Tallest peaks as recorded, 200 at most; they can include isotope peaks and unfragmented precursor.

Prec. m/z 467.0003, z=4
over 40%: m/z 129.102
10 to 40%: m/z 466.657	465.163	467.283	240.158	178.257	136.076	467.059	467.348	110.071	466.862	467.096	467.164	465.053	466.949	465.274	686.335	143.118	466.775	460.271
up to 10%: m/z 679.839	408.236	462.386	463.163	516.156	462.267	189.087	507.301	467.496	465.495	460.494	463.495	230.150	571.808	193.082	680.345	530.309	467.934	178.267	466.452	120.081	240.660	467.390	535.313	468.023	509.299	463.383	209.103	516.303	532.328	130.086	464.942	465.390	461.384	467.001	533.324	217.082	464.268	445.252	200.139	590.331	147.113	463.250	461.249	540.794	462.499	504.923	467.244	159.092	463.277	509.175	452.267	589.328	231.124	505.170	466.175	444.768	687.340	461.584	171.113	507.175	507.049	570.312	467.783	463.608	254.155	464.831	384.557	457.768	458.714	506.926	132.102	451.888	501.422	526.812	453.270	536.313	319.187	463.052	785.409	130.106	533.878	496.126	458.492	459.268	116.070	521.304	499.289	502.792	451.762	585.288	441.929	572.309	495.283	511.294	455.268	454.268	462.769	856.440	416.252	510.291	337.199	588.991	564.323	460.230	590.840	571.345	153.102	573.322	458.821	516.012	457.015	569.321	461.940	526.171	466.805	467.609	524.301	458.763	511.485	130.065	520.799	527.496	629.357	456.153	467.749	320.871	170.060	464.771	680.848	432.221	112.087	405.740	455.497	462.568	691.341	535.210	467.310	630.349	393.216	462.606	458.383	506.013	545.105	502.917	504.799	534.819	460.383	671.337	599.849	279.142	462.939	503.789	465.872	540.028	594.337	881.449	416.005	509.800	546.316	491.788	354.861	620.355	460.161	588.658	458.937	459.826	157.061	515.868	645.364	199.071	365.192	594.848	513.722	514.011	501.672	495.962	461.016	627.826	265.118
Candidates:
  AKHAVSEGTKAVTKYTSS - confident
Formula: C80H133N23O28 | Calculated mass: 1863.9690 Da | Explained intensity: 14% | Backbone bonds with an ion: 12 of 17
Fragment ions: y2 +SS 193.082, y5 +KYT 585.288, y6 +T 686.335, y7 +V 785.409, y8 +A 856.440, y11++ +GTK 571.808, y13++ +SE 679.839, b2 +AK 200.139, b3 +H 337.199, b4 +A 408.236, b5 +V 507.301, b5++ 254.155, b6 +S 594.337, b9 +EGT 881.449, b11++ +KA 540.794, b12++ +V 590.331, y13-NH3++ 671.337, b3-H2O 319.187, b9-H2O++ 432.221, precursor-H2O++++ 462.499, precursor++++ 467.001, imm(H) 110.071, imm(Y) 136.076, y11++ 13C 572.309, y13++ 13C 680.345, y13++ 13C2 680.848, y6 13C 687.340

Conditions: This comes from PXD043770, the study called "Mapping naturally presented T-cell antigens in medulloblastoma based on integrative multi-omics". The sample derives from Homo sapiens. Sample details: material: brain tumor tissue; clinical group: medulloblastoma; extract: HLA class II immunoprecipitation (Tü39 and L243). Sample preparation did not include digestion with a protease. Instrument = Orbitrap Fusion Lumos; fragmentation = HCD.